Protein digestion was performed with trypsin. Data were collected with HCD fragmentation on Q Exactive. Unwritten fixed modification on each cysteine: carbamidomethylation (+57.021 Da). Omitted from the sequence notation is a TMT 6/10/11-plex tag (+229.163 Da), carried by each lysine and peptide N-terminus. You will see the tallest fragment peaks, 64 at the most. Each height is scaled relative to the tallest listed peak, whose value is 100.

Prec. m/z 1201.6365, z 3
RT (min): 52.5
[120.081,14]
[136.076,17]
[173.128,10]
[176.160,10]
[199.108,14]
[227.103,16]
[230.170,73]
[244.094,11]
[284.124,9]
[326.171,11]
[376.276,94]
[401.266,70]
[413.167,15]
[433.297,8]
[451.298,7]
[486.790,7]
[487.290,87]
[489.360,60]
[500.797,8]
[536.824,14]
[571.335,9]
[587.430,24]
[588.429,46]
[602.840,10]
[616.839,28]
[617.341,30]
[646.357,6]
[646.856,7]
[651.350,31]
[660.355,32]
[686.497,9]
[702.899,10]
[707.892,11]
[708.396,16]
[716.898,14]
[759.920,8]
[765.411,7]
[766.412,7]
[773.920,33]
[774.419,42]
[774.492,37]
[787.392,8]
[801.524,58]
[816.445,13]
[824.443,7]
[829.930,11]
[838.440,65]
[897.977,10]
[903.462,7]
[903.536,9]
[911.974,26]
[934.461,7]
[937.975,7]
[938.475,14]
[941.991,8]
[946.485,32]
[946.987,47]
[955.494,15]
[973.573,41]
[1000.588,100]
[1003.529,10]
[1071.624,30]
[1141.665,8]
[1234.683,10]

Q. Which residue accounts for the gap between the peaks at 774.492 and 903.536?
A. That is a gap of 129.044, so it matches glutamate (E) (residue mass 129.043).

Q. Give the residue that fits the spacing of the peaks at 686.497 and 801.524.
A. gap=115.027; residue=aspartate (D); residue mass=115.027

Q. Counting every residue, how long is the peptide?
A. It has 27 residues.

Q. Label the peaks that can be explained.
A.
376.276 → y(1) +K
489.360 → y(2) +L
588.429 → y(3) +V
774.492 → y(5) +GE
903.536 → y(6) +E
1000.588 → y(7) +P
500.797 → y(7)^2+
1071.624 → y(8) +A
1234.683 → y(9) +Y
587.430 → b(1) +K
686.497 → b(2) +V
801.524 → b(3) +D
401.266 → b(3)^2+
973.573 → b(5) +GD
487.290 → b(5)^2+
536.824 → b(6)^2+ +V
616.839 → b(7)^2+ +C
660.355 → b(8)^2+ +S
716.898 → b(9)^2+ +L
773.920 → b(10)^2+ +N
838.440 → b(11)^2+ +E
911.974 → b(12)^2+ +F
955.494 → b(13)^2+ +S
651.350 → b(8)-18^2+
707.892 → b(9)-18^2+
765.411 → b(10)-17^2+
829.930 → b(11)-17^2+
903.462 → b(12)-17^2+
946.485 → b(13)-18^2+
1003.529 → b(14)-17^2+
199.108 → internal PE-28
227.103 → internal PE
244.094 → internal NE
284.124 → internal PEG
413.167 → internal PEGE
120.081 → imm F
136.076 → imm Y
230.170 → intact tag
617.341 → b(7)^2+ iso1
708.396 → b(9)-18^2+ iso1
774.419 → b(10)^2+ iso1
946.987 → b(13)-18^2+ iso1

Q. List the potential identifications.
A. KVDGDVCSLNEFSITGSTYAPEGEVLK (prob. 0.99)

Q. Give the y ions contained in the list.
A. y1, y2, y3, y5, y6, y7, y8 and y9.